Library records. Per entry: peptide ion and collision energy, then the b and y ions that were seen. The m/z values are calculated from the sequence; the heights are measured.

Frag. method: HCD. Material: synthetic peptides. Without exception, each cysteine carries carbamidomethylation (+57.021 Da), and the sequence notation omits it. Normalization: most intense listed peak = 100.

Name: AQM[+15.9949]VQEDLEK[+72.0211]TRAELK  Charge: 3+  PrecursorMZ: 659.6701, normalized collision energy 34
147.113/96 y1
200.103/100 b2
260.197/56 y2
347.138/48 b3
580.338/13 y9 2+
637.851/23 y10 2+
702.372/32 y11 2+
717.425/27 y6
766.402/61 y12 2+
815.936/84 y13 2+
889.454/45 y14 2+
917.541/49 y7
1046.584/34 y8
1274.695/33 y10
1403.738/29 y11

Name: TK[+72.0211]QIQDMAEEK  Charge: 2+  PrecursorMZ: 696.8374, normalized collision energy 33
147.113/70 y1
276.155/17 y2
302.171/91 b2
405.198/15 y3
430.230/74 b3
476.235/46 y4
607.276/30 y5
722.303/46 y6
786.399/21 b6
850.361/66 y7
963.445/100 y8
1091.504/65 y9

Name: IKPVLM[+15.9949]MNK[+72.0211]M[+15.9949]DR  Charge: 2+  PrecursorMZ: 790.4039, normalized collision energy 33
175.119/27 y1
242.186/11 b2
437.181/4 y3
515.212/5 y7 2+
571.754/7 y8 2+
637.297/3 y4
669.814/100 y10 2+
733.862/13 y11 2+
751.340/17 y5
882.381/29 y6
1029.416/30 y7
1142.500/41 y8
1241.569/10 y9
1338.621/52 y10

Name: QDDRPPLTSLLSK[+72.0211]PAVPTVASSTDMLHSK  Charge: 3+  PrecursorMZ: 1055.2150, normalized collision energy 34
147.113/33 y1
371.204/12 y3
615.328/14 y5
918.435/12 y8
1005.467/31 y9
1010.490/13 b9
1076.504/27 y10
1123.574/16 b10
1236.658/20 b11
1276.620/16 y12
1323.690/28 b12
1373.673/100 y13
1523.806/25 b13
1640.831/30 y16

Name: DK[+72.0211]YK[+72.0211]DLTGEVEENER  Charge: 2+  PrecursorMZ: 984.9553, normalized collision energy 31
175.119/35 y1
304.162/10 y2
316.150/100 b2
418.204/14 y3
479.214/87 b3
547.247/9 y4
588.281/1 y10 2+
676.290/18 y5
679.330/21 b4
775.358/20 y6
776.357/8 b12 2+
794.357/7 b5
961.422/58 y8
1062.470/58 y9
1175.554/38 y10
1290.581/44 y11
1490.697/35 y12
1653.760/15 y13

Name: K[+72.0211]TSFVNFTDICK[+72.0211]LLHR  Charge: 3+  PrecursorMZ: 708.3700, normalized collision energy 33
175.119/100 y1
302.171/54 b2
312.178/57 y2
389.203/34 b3
425.262/52 y3
536.271/16 b4
538.346/43 y4
635.340/19 b5
738.462/43 y5
749.383/22 b6
997.499/15 b8

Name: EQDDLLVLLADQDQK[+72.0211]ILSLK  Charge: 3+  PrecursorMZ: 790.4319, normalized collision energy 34
147.113/100 y1
347.229/57 y3
460.313/48 y4
573.397/26 y5
714.330/31 b6
813.399/32 b7
926.483/15 b8
1016.599/34 y8
1225.631/82 b11
1259.684/35 y10
1330.721/28 y11
1443.805/17 y12

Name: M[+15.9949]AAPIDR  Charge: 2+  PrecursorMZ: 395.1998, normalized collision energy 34
175.119/100 y1
219.080/28 b2
250.645/10 y4 2+
290.117/9 b3
290.146/8 y2
403.230/9 y3
500.254/1 b5
500.283/75 y4
571.320/25 y5
642.357/49 y6

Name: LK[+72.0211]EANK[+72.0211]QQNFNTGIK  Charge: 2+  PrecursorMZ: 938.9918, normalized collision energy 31
147.113/23 y1
260.197/1 y2
314.207/100 b2
317.218/32 y3
397.214/3 y7 2+
418.266/17 y4
443.250/50 b3
514.287/19 b4
525.272/1 y9 2+
532.309/26 y5
625.330/1 y10 2+
628.330/11 b5
679.377/17 y6
730.362/1 b11 2+
793.420/42 y7
809.397/2 b13 2+
828.446/10 b6
882.450/4 y14 2+
921.479/46 y8
956.505/1 b7
1049.537/49 y9
1084.563/2 b8
1249.654/22 y10
1363.696/22 y11
1434.734/29 y12
1560.765/1 b12
1563.776/31 y13
1617.787/1 b13